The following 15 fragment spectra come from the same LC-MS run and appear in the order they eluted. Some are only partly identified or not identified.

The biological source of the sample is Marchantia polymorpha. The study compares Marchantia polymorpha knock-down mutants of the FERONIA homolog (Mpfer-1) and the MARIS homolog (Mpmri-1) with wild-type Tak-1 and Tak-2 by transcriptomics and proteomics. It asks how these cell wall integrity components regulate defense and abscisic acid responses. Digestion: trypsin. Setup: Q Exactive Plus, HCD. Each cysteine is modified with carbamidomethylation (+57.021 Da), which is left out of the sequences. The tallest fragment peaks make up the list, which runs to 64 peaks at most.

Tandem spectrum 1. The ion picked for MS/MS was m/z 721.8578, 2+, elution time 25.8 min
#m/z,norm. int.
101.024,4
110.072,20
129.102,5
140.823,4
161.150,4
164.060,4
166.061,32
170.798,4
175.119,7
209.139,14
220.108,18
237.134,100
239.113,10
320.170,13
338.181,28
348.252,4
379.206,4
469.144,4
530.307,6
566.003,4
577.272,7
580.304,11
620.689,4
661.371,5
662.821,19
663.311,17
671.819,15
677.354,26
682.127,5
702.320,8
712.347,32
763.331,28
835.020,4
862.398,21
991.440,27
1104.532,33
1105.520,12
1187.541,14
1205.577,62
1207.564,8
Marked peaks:
110.072,immonium H
175.119,y1+
209.139,a2+
237.134,b2+
239.113,int. HT
320.170,b3-H2O+
338.181,b3+
577.272,y5+
580.304,b5+
661.371,b6-H2O+
662.821,y12-H2O++
663.311,y12-NH3++
671.819,y12++
712.347,precursor-H2O++
763.331,y7+
862.398,y8+
991.440,y9+
1104.532,y10+
1205.577,y11+
Proposed peptide: VHTIEVGENNSSR isolated at M+1
Estimated confidence: 99%
Other contenders: none
Mods: none
Share of listed intensity explained: 73%
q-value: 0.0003
Neutral mass: 1441.701 Da (M+1 peak)

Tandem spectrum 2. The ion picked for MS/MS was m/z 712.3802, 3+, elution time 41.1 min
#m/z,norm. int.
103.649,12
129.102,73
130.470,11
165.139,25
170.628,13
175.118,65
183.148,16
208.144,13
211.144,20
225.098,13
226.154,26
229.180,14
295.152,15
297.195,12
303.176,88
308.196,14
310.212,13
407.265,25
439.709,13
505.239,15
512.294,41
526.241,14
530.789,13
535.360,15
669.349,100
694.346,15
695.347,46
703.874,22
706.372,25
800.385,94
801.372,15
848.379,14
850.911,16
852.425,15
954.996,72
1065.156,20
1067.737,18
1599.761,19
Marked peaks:
175.118,y1+
183.148,int. PI-CO
208.144,b2-H2O+
211.144,int. PI
226.154,b2+
303.176,y2+
308.196,b6-NH3++
310.212,int. PIV
407.265,int. PPIV
505.239,y4+
535.360,b5+
669.349,y18+++
706.372,precursor-NH3+++
800.385,y14++
848.379,y7+
954.996,y17++
1599.761,y14+
Proposed peptide: KPPIVPVQNGQKDDISDQR isolated at M+1
Estimated confidence: 90%
Other contenders: none
Mods: none
Share of listed intensity explained: 59%
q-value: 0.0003
Neutral mass: 2134.119 Da (M+1 peak)

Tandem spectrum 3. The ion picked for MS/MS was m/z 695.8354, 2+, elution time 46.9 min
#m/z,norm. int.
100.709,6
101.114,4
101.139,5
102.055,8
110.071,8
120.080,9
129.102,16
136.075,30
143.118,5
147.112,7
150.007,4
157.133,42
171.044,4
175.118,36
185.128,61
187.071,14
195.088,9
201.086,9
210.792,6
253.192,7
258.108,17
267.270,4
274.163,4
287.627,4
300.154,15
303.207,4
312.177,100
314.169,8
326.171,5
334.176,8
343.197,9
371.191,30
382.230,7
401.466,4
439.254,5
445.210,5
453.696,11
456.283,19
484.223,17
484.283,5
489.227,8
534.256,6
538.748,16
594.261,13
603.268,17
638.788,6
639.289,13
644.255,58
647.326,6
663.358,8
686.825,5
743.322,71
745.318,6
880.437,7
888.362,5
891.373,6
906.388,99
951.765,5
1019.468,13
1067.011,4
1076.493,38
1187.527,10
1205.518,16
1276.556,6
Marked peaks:
102.055,immonium E
110.071,immonium H
136.075,immonium Y
157.133,a2+
175.118,y1+
185.128,b2+
187.071,int. EG
201.086,int. AE
258.108,int. AEG
300.154,int. EGL
312.177,y2+
314.169,b3+
334.176,int. GLY
343.197,a4+
371.191,b4+
453.696,y7++
484.223,y4+
538.748,y9++
594.261,y10-H2O++
603.268,y10++
638.788,y11++
639.289,y11++ isotope
644.255,y5+
743.322,y6+
906.388,y7+
1019.468,y8+
1076.493,y9+
1187.527,y10-H2O+
Proposed peptide: LAEGLYVCGDHR isolated at M+1
Estimated confidence: 99%
Other contenders: none
Mods: only the fixed ones
Share of listed intensity explained: 76%
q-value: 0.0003
Neutral mass: 1389.656 Da (M+1 peak)

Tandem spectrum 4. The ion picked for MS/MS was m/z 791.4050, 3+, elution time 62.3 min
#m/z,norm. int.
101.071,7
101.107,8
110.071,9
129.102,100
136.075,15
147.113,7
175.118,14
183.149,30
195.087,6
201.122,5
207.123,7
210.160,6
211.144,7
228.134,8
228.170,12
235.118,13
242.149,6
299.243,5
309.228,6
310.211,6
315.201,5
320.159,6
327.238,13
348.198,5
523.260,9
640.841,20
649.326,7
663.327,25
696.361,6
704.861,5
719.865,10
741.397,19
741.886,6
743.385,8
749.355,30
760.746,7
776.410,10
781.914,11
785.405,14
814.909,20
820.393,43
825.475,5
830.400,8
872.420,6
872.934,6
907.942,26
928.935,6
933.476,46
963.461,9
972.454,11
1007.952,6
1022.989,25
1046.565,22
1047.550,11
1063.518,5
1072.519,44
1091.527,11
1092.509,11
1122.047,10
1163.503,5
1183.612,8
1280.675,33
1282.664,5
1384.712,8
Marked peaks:
101.071,immonium Q
101.107,a1+
110.071,immonium H
136.075,immonium Y
175.118,y1+
201.122,int. VT
207.123,int. PH-CO
210.160,b2-H2O+
211.144,b2-NH3+
228.170,b2+
235.118,int. PH
299.243,a3+
309.228,b3-H2O+
310.211,b3-NH3+
327.238,b3+
348.198,int. PHL
523.260,y4+
640.841,y11++
663.327,b12++
696.361,y12-NH3++
704.861,y12++
719.865,b13++
743.385,b7+
749.355,y6+
776.410,b14++
785.405,precursor-NH3+++
814.909,y14++
820.393,y7+
872.420,y15++
907.942,y16++
933.476,y8+
963.461,b9+
972.454,y17++
1022.989,y18++
1046.565,y9+
1063.518,y19-H2O++
1072.519,y19++
1091.527,b10+
1122.047,y20++
1183.612,y10+
1280.675,y11+
Proposed peptide: KVVTEADGYQPHLIAPEQGYR isolated at M+1
Estimated confidence: 99%
Other contenders: none
Mods: none
Share of listed intensity explained: 68%
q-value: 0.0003
Neutral mass: 2371.193 Da (M+1 peak)

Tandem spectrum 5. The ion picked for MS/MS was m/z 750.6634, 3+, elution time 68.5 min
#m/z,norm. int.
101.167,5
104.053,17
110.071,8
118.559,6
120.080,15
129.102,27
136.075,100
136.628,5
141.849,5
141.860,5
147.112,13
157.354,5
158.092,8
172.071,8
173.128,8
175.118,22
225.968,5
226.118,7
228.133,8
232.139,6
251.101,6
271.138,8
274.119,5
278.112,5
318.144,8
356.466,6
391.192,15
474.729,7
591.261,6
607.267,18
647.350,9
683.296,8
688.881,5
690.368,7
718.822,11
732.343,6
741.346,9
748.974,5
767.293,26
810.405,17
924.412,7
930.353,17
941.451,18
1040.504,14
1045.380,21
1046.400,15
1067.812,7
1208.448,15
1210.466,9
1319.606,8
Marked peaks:
104.053,immonium M
136.075,immonium Y
158.092,y1-NH3+
175.118,y1+
228.133,int. VQ
391.192,y3+
607.267,y5+
647.350,b5+
732.343,b11-H2O++
741.346,b11++
767.293,y6+
810.405,b6+
924.412,b7-NH3+
930.353,y7+
941.451,b7+
1040.504,b8+
1045.380,y8+
1208.448,y9+
Proposed peptide: KVQQYYMVYDYCTDSER isolated at M+2
Estimated confidence: 99%
Other contenders: none
Mods: only the fixed ones
Share of listed intensity explained: 58%
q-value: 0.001
Neutral mass: 2248.968 Da (M+2 peak)

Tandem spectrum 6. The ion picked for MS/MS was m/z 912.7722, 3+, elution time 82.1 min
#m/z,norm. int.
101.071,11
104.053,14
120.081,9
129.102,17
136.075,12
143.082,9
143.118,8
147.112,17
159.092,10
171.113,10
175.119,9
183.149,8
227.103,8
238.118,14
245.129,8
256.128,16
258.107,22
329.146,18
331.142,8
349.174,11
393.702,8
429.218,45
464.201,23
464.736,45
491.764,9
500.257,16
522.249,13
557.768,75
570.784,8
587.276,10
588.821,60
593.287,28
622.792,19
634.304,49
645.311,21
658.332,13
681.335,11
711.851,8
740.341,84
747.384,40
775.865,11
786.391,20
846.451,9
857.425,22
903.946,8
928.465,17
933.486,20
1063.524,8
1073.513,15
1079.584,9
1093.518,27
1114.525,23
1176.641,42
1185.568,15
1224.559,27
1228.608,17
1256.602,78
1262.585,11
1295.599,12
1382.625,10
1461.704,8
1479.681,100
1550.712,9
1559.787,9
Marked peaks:
101.071,immonium Q
104.053,immonium M
129.102,y1-H2O+
143.082,int. AA
143.118,int. IG-CO
147.112,y1+
171.113,int. IG
238.118,int. APS-H2O
256.128,int. APS
258.107,int. GEA
329.146,int. AAAD
331.142,int. AMQ
349.174,y3+
393.702,b7++
429.218,b8++
464.201,y4+
464.736,b9++
500.257,b10++
557.768,b11++
593.287,b12++
634.304,y6+
658.332,b6+
740.341,y14++
747.384,y7+
775.865,y15++
786.391,b7+
846.451,y8+
857.425,b8+
928.465,b9+
933.486,y9+
1093.518,y10+
1114.525,b11+
1185.568,b12+
1224.559,y11+
1228.608,a13+
1256.602,b13+
1295.599,y12+
1382.625,y13+
1479.681,y14+
1550.712,y15+
Proposed peptide: LRGEAMQAAADAAPSAMCSVIGLDSDK isolated at M+1
Estimated confidence: 90%
Other contenders: none
Mods: only the fixed ones
Share of listed intensity explained: 75%
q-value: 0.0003
Neutral mass: 2735.295 Da (M+1 peak)

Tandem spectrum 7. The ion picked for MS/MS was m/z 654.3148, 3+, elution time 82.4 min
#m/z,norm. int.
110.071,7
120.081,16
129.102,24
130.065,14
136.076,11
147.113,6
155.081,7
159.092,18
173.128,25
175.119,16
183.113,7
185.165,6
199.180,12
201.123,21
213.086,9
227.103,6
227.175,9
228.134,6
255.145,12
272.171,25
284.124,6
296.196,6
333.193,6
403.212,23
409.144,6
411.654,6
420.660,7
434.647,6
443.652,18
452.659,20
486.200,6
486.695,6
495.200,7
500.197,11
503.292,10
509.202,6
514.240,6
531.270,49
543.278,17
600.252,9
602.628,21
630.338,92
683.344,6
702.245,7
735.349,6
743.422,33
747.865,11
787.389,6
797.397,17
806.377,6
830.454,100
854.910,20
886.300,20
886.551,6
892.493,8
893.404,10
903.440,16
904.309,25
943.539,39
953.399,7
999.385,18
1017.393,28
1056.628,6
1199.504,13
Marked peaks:
110.071,immonium H
173.128,int. SL-CO
175.119,y1+
183.113,int. SL-H2O
199.180,int. LL-CO
201.123,int. SL
227.175,int. LL
228.134,int. VQ
255.145,y2-NH3+
272.171,y2+
403.212,y3+
409.144,b8++
443.652,b9-H2O++
452.659,b9++
500.197,b10-H2O++
509.202,b10++
514.240,y4-NH3+
531.270,y4+
600.252,b12-H2O++
630.338,y5+
702.245,b7+
743.422,y6+
830.454,y7+
886.300,b9-H2O+
893.404,b17++
904.309,b9+
943.539,y8+
953.399,b10-CH4SO+
999.385,b10-H2O+
1017.393,b10+
1056.628,y9+
1199.504,b12-H2O+
Proposed peptide: GSHTDGM[Oxidation]DSLLSIVQMPR isolated at M+1
Estimated confidence: 90%
Other contenders: GSH[Oxidation]TDGMDSLLSIVQMPR isolated at M+1 - 10%
The site of the modification is ambiguous.
Mods: oxidation on M7
Share of listed intensity explained: 68%
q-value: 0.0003
Neutral mass: 1959.923 Da (M+1 peak)

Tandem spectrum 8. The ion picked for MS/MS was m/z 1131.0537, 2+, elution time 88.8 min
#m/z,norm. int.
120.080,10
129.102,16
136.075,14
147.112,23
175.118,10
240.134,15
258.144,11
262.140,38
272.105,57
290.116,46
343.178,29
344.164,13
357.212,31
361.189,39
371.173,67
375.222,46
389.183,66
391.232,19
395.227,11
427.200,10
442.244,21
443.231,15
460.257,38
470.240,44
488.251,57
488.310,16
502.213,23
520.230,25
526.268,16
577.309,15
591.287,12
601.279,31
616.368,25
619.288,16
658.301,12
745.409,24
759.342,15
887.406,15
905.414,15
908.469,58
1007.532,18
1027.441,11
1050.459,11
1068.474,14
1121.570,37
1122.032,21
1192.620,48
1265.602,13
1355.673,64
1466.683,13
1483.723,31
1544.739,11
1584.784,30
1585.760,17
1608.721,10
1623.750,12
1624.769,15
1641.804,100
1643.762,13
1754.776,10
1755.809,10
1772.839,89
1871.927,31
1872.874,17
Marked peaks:
129.102,y1-H2O+
136.075,immonium Y
147.112,y1+
240.134,int. GTV-H2O
258.144,int. GTV
262.140,y2+
272.105,b3-H2O+
290.116,b3+
357.212,y3-H2O+
361.189,a4+
371.173,b4-H2O+
375.222,y3+
389.183,b4+
460.257,a5+
470.240,b5-H2O+
488.251,b5+
488.310,y4+
601.279,b6-H2O+
616.368,y5+
619.288,b6+
658.301,b7-H2O+
745.409,y6+
759.342,b8-H2O+
887.406,b9-H2O+
905.414,b9+
908.469,y7+
1007.532,y8+
1050.459,b10-H2O+
1068.474,b10+
1121.570,y9+
1122.032,precursor-NH3++
1192.620,y10+
1355.673,y11+
1466.683,y12-NH3+
1483.723,y12+
1584.784,y13+
1624.769,y14-NH3+
1641.804,y14+
1754.776,b16-H2O+
1755.809,y15-NH3+
1772.839,y15+
1871.927,y16+
Proposed peptide: MGTVVMGTQYANVYEQIIDK isolated at M+1
Estimated confidence: 99%
Other contenders: none
Mods: none
Share of listed intensity explained: 80%
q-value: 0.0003
Neutral mass: 2260.093 Da (M+1 peak)

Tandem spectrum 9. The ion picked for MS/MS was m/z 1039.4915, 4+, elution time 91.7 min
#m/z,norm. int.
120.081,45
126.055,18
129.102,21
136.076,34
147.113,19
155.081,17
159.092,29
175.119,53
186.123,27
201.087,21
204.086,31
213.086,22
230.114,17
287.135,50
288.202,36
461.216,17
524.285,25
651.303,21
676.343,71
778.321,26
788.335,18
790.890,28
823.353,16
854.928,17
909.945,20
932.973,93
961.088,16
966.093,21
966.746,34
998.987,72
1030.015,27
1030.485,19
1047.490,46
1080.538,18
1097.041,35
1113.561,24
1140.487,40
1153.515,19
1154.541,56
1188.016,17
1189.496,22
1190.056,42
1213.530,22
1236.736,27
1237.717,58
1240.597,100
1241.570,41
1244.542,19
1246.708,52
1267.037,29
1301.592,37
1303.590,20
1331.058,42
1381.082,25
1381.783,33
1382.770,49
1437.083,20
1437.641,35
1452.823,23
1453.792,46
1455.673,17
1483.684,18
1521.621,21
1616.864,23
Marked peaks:
120.081,immonium F
136.076,immonium Y
159.092,immonium W
175.119,y1+
201.087,b2+
230.114,int. SAA
287.135,int. QSA
524.285,y4+
676.343,y11++
788.335,b7+
790.890,y14++
854.928,y15++
909.945,y16-H2O++
1047.490,y18++
1097.041,y19++
1154.541,y20++
1190.056,y21++
1240.597,y22++
1244.542,b11+
1455.673,y26++
Proposed peptide: EALSEEEAAQWSETITADVEQQQSAAPQRPFSDVYSR isolated at M+1
Estimated confidence: 90%
Other contenders: none
Mods: none
Share of listed intensity explained: 36%
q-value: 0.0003
Neutral mass: 4153.937 Da (M+1 peak)

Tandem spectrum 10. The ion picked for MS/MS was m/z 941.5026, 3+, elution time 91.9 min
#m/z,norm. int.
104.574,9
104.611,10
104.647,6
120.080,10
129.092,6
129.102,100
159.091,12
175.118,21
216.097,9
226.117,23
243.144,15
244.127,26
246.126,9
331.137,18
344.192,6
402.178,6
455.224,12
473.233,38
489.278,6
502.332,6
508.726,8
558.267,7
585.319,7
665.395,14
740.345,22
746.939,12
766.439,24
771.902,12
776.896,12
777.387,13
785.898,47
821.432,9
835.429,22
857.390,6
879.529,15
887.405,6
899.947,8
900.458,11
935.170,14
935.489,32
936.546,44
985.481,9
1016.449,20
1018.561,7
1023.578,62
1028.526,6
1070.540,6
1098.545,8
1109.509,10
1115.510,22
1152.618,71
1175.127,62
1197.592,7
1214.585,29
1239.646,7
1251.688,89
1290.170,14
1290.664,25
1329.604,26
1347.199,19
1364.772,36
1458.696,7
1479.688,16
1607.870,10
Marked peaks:
175.118,y1+
216.097,int. NT
226.117,b2-NH3+
243.144,b2+
244.127,int. DK
344.192,b3+
455.224,b4-H2O+
473.233,b4+
502.332,y4+
508.726,b9++
558.267,b10++
665.395,y5+
746.939,y13++
766.439,y6+
776.896,b14-H2O++
777.387,b14-NH3++
785.898,b14++
835.429,b15++
879.529,y7+
887.405,b8+
899.947,b16++
935.489,precursor-NH3+++
936.546,y8+
1016.449,b9+
1018.561,y18++
1023.578,y9+
1028.526,b19++
1070.540,b20-NH3++
1115.510,b10+
1152.618,y10+
1175.127,y21++
1214.585,b11+
1239.646,y22++
1251.688,y11+
1290.170,y23++
1290.664,y23++ isotope
1329.604,b12+
1347.199,y24++
1364.772,y12+
Proposed peptide: KNTEPSETEVVDKIVESGLTYTIIR isolated at M+1
Estimated confidence: 99%
Other contenders: none
Mods: none
Share of listed intensity explained: 73%
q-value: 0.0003
Neutral mass: 2821.486 Da (M+1 peak)

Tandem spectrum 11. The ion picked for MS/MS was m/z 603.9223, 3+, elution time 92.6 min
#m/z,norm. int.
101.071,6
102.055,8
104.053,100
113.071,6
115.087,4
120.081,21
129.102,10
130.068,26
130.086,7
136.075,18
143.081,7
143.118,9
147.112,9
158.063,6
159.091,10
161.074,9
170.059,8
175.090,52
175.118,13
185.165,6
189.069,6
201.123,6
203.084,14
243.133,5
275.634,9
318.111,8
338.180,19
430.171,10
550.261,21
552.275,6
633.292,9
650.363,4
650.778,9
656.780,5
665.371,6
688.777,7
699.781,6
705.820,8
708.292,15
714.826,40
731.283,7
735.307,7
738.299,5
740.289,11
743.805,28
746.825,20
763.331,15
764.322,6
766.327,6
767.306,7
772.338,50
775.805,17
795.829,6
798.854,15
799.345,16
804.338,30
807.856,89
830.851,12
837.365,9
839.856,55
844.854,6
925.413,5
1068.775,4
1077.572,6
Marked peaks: nothing assigned
Proposed peptide: unassigned
Neutral mass: 1808.745 Da

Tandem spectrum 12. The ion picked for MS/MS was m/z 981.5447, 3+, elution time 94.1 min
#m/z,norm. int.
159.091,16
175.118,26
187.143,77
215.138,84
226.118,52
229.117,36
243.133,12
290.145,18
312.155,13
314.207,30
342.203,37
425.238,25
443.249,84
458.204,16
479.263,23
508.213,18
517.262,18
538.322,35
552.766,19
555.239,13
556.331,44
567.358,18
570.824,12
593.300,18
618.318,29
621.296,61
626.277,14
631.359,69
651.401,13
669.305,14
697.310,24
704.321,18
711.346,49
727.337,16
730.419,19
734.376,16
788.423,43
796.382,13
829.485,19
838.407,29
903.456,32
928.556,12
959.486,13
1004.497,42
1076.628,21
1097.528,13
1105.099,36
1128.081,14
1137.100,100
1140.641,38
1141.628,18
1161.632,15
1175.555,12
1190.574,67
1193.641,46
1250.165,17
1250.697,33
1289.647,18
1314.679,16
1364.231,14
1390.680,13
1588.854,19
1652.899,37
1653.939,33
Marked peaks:
175.118,y1+
187.143,a2+
215.138,b2+
226.118,int. PQ
229.117,int. VE
243.133,int. EI
312.155,int. PDV
314.207,b3+
342.203,int. IVE
425.238,b4-H2O+
443.249,b4+
508.213,int. PTDGH
538.322,b5-H2O+
556.331,b5+
567.358,y5-CH4SO+
570.824,y10++
621.296,int. PTDGHL
631.359,y5+
651.401,b6-H2O+
730.419,y6+
829.485,y7+
928.556,y8+
1105.099,y21-CH4SO++
1128.081,y21-H2O++
1137.100,y21++
1140.641,y10+
1193.641,y22++
1364.231,y25++
1652.899,y15+
Proposed peptide: TIVEILPTDGHLPQLSSPDVVVPVLM[Oxidation]R isolated at M+1
Estimated confidence: 85%
Other contenders: none
Mods: oxidation on M26
Share of listed intensity explained: 58%
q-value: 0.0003
Neutral mass: 2941.612 Da (M+1 peak)

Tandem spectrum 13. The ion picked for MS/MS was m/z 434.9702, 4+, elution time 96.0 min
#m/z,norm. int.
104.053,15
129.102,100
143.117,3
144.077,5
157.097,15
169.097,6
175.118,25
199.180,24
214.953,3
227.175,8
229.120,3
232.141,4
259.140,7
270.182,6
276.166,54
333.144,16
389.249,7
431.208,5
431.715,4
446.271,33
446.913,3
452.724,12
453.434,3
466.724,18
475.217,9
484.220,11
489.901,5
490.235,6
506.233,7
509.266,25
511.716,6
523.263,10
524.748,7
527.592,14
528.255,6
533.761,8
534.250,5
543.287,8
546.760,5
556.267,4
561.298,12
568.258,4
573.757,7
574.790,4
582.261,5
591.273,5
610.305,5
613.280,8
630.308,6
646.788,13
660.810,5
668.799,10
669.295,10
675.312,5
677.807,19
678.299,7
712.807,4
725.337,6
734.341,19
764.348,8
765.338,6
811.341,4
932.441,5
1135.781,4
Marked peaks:
104.053,immonium M
129.102,a2+
157.097,b2+
169.097,int. PA
175.118,y1+
199.180,int. LL-CO
227.175,int. LL
259.140,y2-NH3+
270.182,b3+
276.166,y2+
389.249,y3+
446.271,y4+
543.287,y5-H2O+
561.298,y5+
613.280,y11++
668.799,y12-H2O++
669.295,y12-H2O++ isotope
675.312,y6-NH3+
677.807,y12++
725.337,y13-H2O++
734.341,y13++
764.348,b7+
932.441,b9+
Proposed peptide: GVLLEDVPALMDGLTR with a calcium ion in place of two protons (+37.947 Da) (unlocalised)
Estimated confidence: 90%
Other contenders: none
Neutral mass: 1735.852 Da

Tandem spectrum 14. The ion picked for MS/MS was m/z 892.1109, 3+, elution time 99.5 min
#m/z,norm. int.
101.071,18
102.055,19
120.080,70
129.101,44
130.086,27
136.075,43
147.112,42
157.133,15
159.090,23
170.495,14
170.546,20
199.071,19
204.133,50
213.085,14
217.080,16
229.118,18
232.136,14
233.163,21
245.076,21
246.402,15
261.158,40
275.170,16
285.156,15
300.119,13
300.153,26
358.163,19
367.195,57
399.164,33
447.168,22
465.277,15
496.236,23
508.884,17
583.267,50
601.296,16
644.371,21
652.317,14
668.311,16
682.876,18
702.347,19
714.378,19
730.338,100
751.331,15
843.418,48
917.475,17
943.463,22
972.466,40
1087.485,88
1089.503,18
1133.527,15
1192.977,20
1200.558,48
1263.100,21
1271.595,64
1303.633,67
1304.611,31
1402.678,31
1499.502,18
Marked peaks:
102.055,immonium E
120.080,immonium F
129.101,y1-H2O+
130.086,y1-NH3+
136.075,immonium Y
147.112,y1+
159.090,immonium W
199.071,int. SE-H2O
204.133,y2+
217.080,int. SE
229.118,int. LD
233.163,a2+
245.076,int. DE
261.158,b2+
285.156,int. GNL
300.153,int. ALD
367.195,y3+
496.236,y4+
583.267,y5+
644.371,b6+
714.378,b7-NH3+
730.338,y6+
843.418,y7+
917.475,b8+
972.466,y8+
1087.485,y9+
1200.558,y10+
1271.595,y11+
1303.633,b12+
1402.678,b13+
Proposed peptide: IFVGNLSWGVDDVALDELFSEYGK isolated at M+1
Estimated confidence: 99%
Other contenders: none
Mods: none
Share of listed intensity explained: 70%
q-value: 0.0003
Neutral mass: 2673.311 Da (M+1 peak)

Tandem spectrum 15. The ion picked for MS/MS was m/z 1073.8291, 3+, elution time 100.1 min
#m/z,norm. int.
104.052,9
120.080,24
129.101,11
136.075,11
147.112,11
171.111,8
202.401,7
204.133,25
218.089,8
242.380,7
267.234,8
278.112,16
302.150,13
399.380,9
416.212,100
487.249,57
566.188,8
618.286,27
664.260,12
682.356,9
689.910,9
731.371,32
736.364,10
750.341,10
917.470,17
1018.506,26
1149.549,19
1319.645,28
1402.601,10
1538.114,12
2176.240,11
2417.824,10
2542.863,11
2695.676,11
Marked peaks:
104.052,immonium M
120.080,immonium F
129.101,y1-H2O+
136.075,immonium Y
147.112,y1+
171.111,int. LG
204.133,y2+
278.112,b2+
302.150,int. GLM
416.212,y4+
487.249,y5+
618.286,y6+
664.260,b6+
731.371,y7+
917.470,y9+
1018.506,y10+
1149.549,y11+
Proposed peptide: NYDGDVQSDMLAQ[Deamidated]GFGSLGLMTSVLMAPDGK isolated at M+1
Estimated confidence: 40%
Other contenders: NYDGDVQ[Deamidated]SDMLAQGFGSLGLMTSVLMAPDGK isolated at M+1 - 35%; NYDGDVQSDMLAQGFGSLGLMTSVLMAPDGK isolated at M+2 - 10%
A deamidated peptide is hard to tell from a heavier isotope of the unmodified one.
Neutral mass: 3218.465 Da (M+1 peak)